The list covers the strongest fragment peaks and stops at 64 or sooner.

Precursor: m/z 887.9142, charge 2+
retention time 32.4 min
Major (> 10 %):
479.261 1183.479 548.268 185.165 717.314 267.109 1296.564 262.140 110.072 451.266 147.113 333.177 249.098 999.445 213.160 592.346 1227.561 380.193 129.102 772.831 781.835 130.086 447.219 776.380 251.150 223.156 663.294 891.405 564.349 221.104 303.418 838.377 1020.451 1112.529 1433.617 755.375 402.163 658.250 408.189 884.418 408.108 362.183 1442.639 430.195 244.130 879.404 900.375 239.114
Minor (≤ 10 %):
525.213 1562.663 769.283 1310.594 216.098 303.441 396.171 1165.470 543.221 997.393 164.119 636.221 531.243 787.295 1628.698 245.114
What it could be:
* VIEHIM[Dioxidation]EDLDTNADK	0.90
Theoretical neutral mass: 1773.8091 Da
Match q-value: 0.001
From protein: Protein S100-A9 (S100A9, P06702)
Position in protein: 58-72
Neutral mass: 1773.814 Da
Labelled peaks:
147.113	y1
262.140	y2
333.177	y3
447.219	y4
548.268	y5
663.294	y6
776.380	y7
891.405	y8
1020.451	y9
1183.479	y10
1296.564	y11
1433.617	y12
717.314	y12++
1562.663	y13
781.835	y13++
838.377	y14++
213.160	b2
479.261	b4
592.346	b5
755.375	b6
884.418	b7
999.445	b8
1112.529	b9
1227.561	b10
1442.639	b12
1628.698	b14
129.102	y1-H2O
130.086	y1-NH3
244.130	y2-H2O
245.114	y2-NH3
430.195	y4-NH3
531.243	y5-NH3
1165.470	y10-H2O
772.831	y13-H2O++
1310.594	b11-H2O
185.165	a2
451.266	a4
564.349	a5
879.404	p-NH3++
216.098	int. TN
223.156	int. HI-CO
239.114	int. EH-CO
249.098	int. EH-H2O
251.150	int. HI
267.109	int. EH
362.183	int. IEH-H2O
380.193	int. IEH
402.163	int. DTNA
408.108	int. M[Dioxidation]ED
543.221	int. EHIM[Dioxidation]
110.072	immonium H

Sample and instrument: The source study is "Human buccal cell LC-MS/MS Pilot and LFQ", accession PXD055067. In terms of species, the sample is from Homo sapiens. Experimental condition: material: buccal epithelial cells; clinical group: healthy control. The digest was prepared with trypsin. Acquisition: HCD on Q Exactive HF-X.